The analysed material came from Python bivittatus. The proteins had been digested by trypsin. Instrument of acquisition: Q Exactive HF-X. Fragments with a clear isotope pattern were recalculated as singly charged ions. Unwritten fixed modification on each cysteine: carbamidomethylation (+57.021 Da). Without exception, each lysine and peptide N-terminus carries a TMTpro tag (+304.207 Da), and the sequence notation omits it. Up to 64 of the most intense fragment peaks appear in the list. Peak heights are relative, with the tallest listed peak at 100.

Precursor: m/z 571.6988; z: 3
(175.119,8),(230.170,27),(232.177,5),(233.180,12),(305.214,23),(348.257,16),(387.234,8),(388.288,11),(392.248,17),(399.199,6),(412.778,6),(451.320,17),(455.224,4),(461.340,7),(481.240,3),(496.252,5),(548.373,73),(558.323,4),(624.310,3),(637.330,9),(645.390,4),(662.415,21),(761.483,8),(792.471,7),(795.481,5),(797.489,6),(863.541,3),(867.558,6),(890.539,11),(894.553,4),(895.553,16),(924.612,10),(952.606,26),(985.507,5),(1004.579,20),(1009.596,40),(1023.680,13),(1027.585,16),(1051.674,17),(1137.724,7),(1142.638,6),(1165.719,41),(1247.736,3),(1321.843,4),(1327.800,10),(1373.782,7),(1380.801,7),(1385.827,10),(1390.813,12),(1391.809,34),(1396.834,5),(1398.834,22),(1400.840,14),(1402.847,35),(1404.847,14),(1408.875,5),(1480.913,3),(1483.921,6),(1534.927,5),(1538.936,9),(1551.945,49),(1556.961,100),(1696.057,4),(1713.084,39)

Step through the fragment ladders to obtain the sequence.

The precursor ion (m/z 571.6988, charge 3+) has a neutral mass of 1712.075 Da.

For the y series, read from the C-terminus and start from water plus a proton (19.018):
y1 451.320: +432.302 = K(+304.21)
y2 548.373: +97.053 = P
y3 662.415: +114.042 = N
y4 761.483: +99.068 = V
y6 1321.843: +560.360 = tentatively K(+304.21) + Q, order unknown
Subtract the last y ion from the whole peptide (MH+): 391.24 = S with the terminal +304.21

From the N-terminus, the b series, with one proton (1.007) as its origin:
b1 392.248: +391.241 = S with the terminal +304.21
b3 952.606: +560.358 = tentatively K(+304.21) + Q, order unknown
b4 1051.674: +99.068 = V
b5 1165.719: +114.045 = N
Gap from the last b ion to MH+ - H2O: 529.35 = tentatively K(+304.21) + P, order unknown

Result: S[560.358 Da]VNPK, incomplete where a mass is shown.

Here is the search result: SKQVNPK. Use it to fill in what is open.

Gap 560.358 -> K(tmtpro)Q (560.361)
The peptide's calculated mass is 1712.077 Da.

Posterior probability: 99%
Fragment matches: 305.214 [cleaved tag], 392.248 [b1+], 412.778 [b2++], 451.320 [y1+], 548.373 [y2+], 645.390 [y3-NH3+], 662.415 [y3+], 761.483 [y4+], 924.612 [a3+], 952.606 [b3+], 1023.680 [a4+], 1051.674 [b4+], 1137.724 [a5+], 1165.719 [b5+], 1321.843 [y6+], 1713.084 [precursor+]